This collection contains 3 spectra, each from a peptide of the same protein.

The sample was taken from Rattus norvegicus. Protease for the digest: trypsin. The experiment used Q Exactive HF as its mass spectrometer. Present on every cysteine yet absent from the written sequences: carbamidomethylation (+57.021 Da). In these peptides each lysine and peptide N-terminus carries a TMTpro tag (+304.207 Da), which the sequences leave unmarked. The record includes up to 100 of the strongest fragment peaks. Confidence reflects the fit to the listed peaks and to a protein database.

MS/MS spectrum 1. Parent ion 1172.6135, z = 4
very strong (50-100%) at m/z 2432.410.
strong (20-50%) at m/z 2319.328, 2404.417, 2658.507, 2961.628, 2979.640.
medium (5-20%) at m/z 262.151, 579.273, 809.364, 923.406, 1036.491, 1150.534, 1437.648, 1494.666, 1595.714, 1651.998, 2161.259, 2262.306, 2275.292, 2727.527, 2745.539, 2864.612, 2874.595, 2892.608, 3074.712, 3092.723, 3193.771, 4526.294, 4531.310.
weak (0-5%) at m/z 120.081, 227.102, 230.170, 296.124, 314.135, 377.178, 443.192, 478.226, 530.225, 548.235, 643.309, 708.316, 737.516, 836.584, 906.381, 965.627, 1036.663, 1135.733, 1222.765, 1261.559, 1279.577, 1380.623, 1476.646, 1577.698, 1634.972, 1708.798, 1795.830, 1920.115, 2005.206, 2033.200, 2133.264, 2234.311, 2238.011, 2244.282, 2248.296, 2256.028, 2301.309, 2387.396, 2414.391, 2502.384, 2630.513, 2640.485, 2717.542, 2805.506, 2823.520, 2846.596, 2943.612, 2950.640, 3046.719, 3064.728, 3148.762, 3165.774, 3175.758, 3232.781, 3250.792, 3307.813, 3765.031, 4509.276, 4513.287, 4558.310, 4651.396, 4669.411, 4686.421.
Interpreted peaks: 262.151 (y2), 377.178 (y3), 478.226 (y4), 579.273 (y5), 708.316 (y6), 809.364 (y7), 923.406 (y8), 1036.491 (y9), 1150.534 (y10), 1279.577 (y11), 1380.623 (y12), 1437.648 (y13), 1494.666 (y14), 1595.714 (y15), 1708.798 (y16), 1795.830 (y17), 2256.028 (y21), 737.516 (b1), 836.584 (b2), 965.627 (b3), 1036.663 (b4), 1135.733 (b5), 1222.765 (b6), 1651.998 (b10), 1920.115 (b13), 2033.200 (b14), 2161.259 (b15), 2262.306 (b16), 2319.328 (b17), 2432.410 (b18), 2658.507 (b20), 2745.539 (b21), 2892.608 (b22), 2979.640 (b23), 3092.723 (b24), 3193.771 (b25), 3250.792 (b26), 3307.813 (b27), 3765.031 (b31), 4513.287 (b38), 906.381 (y8-NH3), 1261.559 (y11-H2O), 1476.646 (y14-H2O), 1577.698 (y15-H2O), 2238.011 (y21-H2O), 1634.972 (b10-NH3), 2244.282 (b16-H2O), 2301.309 (b17-H2O), 2414.391 (b18-H2O), 2640.485 (b20-H2O), 2727.527 (b21-H2O), 2874.595 (b22-H2O), 2961.628 (b23-H2O), 3074.712 (b24-H2O), 3175.758 (b25-H2O), 3232.781 (b26-H2O), 2005.206 (a14), 2133.264 (a15), 2234.311 (a16), 2404.417 (a18), 2630.513 (a20), 2717.542 (a21), 2864.612 (a22), 3064.728 (a24), 3165.774 (a25), 227.102 (internal PE), 296.124 (internal PES-H2O), 314.135 (internal PES), 548.235 (internal PESFS), 120.081 (imm. F)
Call: KVEAVSSSVRPGNLQTGLPESFSLTGGTENLNTETTDSR
Match probability: 99%

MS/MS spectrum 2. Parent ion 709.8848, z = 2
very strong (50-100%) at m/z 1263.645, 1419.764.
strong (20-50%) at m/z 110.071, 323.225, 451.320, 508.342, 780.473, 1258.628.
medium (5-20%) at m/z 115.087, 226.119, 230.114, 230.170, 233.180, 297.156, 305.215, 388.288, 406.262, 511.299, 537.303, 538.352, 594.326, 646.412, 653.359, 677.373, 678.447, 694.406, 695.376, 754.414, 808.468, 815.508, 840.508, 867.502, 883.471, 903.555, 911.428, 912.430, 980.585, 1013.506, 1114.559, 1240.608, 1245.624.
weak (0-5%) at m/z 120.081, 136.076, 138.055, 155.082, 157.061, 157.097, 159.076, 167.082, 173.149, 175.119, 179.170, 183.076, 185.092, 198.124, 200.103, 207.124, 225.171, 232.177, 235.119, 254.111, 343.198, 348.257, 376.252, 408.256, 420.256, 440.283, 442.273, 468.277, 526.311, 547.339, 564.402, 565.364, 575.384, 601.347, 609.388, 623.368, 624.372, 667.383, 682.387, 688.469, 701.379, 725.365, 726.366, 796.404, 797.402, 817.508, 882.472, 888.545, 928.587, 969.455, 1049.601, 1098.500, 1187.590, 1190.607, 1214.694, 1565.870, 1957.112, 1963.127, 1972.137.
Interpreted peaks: 451.320 (y1), 508.342 (y2), 623.368 (y3), 694.406 (y4), 882.472 (y6), 1013.506 (y7), 406.262 (b1), 537.303 (b2), 594.326 (b3), 725.365 (b4), 796.404 (b5), 911.428 (b6), 677.373 (y4-NH3), 305.215 (intact tag)
Call: TMGMADGK
Match probability: 99%

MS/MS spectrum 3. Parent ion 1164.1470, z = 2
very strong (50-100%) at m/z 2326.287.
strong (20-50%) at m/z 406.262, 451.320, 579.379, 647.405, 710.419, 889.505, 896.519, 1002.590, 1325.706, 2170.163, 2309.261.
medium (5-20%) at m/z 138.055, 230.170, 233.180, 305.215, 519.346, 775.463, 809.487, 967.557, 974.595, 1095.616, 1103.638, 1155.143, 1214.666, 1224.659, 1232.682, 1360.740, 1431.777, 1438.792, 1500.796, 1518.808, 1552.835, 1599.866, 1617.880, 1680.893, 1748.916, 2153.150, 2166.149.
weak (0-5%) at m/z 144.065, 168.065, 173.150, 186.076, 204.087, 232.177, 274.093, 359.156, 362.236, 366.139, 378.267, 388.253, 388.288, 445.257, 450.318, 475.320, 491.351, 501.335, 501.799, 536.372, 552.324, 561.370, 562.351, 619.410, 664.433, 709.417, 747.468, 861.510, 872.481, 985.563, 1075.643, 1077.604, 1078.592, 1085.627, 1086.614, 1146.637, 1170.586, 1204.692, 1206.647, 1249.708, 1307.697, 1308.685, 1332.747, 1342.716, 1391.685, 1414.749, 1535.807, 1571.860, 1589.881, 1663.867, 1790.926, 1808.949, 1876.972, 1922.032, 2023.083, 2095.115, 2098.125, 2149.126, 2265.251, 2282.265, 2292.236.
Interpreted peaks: 451.320 (y1), 579.379 (y2), 710.419 (y3), 809.487 (y4), 896.519 (y5), 967.557 (y6), 1095.616 (y7), 1224.659 (y8), 1325.706 (y9), 1438.792 (y10), 1552.835 (y11), 1680.893 (y12), 1808.949 (y13), 1922.032 (y14), 406.262 (b1), 519.346 (b2), 647.405 (b3), 775.463 (b4), 889.505 (b5), 1002.590 (b6), 1103.638 (b7), 1232.682 (b8), 1360.740 (b9), 1431.777 (b10), 1518.808 (b11), 1617.880 (b12), 1748.916 (b13), 1876.972 (b14), 561.370 (y2-H2O), 562.351 (y2-NH3), 1077.604 (y7-H2O), 1078.592 (y7-NH3), 1206.647 (y8-H2O), 1307.697 (y9-H2O), 1308.685 (y9-NH3), 1535.807 (y11-NH3), 1663.867 (y12-NH3), 1790.926 (y13-H2O), 501.335 (b2-H2O), 872.481 (b5-NH3), 985.563 (b6-NH3), 1085.627 (b7-H2O), 1086.614 (b7-NH3), 1214.666 (b8-H2O), 1414.749 (b10-NH3), 1500.796 (b11-H2O), 1599.866 (b12-H2O), 378.267 (a1), 491.351 (a2), 619.410 (a3), 747.468 (a4), 861.510 (a5), 974.595 (a6), 1075.643 (a7), 1204.692 (a8), 1332.747 (a9), 1589.881 (a12), 1155.143 (prec-H2O^2+), 359.156 (internal TEQ), 305.215 (intact tag)
Call: TIQQNITEQASVMQK
Match probability: 99%

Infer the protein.
Deubiquitinating protein VCPIP1 (Vcpip1, Q8CF97).

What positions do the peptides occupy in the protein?
TIQQNITEQASVMQK (714-728), TMGMADGK (930-937), KVEAVSSSVRPGNLQTGLPESFSLTGGTENLNTETTDSR (1139-1177).

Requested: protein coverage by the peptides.
Of the 1221 residues in the protein, the peptides cover 62, or 5%.